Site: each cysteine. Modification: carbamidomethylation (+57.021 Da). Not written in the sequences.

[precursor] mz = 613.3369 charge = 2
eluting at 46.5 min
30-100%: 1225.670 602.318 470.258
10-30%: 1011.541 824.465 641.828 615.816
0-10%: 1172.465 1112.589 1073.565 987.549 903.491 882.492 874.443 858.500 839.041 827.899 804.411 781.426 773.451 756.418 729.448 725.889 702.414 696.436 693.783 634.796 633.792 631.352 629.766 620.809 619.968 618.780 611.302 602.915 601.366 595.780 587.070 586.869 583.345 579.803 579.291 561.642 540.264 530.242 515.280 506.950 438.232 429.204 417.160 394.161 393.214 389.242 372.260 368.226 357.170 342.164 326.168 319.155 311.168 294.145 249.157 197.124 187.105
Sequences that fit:
1. ITEGEIIPPEK - near certain, 99%
Modified residues: none | Calculated monoisotopic mass: 1224.6602 Da | Mass error: -0.8 ppm | Matched intensity: 44% | Backbone bonds with an ion: 6 of 10 | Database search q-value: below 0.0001 | Protein: DUF3501 family protein (CPM_0889, A0A1N5UC08) | Position in protein: 4-14 | Organism: Cuniculiplasma divulgatum | Neutral mass: 1224.659 Da
Fragment ions: b_3-H2O at 326.168, y_4 at 470.258, b_5 at 530.242, y_5 at 583.345, y_6 at 696.436, b_7 at 756.418, y_8 at 882.492, y_9 at 1011.541, y_10 at 1112.589, precursor at 1225.670

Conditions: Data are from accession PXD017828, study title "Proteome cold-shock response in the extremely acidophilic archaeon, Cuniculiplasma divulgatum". In terms of species, the sample is from Cuniculiplasma divulgatum. Experimental condition: strain: S5 (JCM 30642T); material: cells; medium: modified DSMZ medium 88. Peptides were generated by digestion with trypsin.